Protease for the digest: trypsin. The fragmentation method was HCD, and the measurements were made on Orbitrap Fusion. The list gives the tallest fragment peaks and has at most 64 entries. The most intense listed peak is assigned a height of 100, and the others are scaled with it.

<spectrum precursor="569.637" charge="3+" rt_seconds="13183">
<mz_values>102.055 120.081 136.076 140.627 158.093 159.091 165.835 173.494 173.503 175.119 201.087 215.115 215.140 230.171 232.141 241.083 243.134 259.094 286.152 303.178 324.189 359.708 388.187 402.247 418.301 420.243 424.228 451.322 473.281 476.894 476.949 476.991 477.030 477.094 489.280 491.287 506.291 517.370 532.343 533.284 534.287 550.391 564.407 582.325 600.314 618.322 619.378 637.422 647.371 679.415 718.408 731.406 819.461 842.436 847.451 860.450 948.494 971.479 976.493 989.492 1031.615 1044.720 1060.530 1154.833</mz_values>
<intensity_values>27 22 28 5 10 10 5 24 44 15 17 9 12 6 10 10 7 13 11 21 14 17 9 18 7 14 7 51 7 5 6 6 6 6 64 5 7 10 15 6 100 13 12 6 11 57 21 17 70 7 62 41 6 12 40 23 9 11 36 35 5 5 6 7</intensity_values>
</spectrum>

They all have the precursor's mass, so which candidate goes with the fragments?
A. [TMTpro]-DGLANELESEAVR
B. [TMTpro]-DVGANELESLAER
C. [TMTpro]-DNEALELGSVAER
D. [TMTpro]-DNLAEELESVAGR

Choose D, [TMTpro]-DNLAEELESVAGR.

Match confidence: 0.99
Marked peaks: 102.055 is imm(E); 158.093 is y(1)-NH3; 175.119 is y(1); 201.087 is int AE; 215.115 is y(2)-NH3; 215.140 is int EL-CO; 232.141 is y(2); 241.083 is int EE-H2O; 243.134 is int EL; 259.094 is int EE; 286.152 is y(3)-NH3; 303.178 is y(3); 402.247 is y(4); 420.243 is b(1); 489.280 is y(5); 506.291 is a(2); 534.287 is b(2); 600.314 is y(6)-H2O; 618.322 is y(6); 619.378 is a(3); 647.371 is b(3); 718.408 is b(4); 731.406 is y(7); 842.436 is y(8)-H2O; 847.451 is b(5); 860.450 is y(8); 948.494 is a(6); 971.479 is y(9)-H2O; 976.493 is b(6); 989.492 is y(9); 1060.530 is y(10)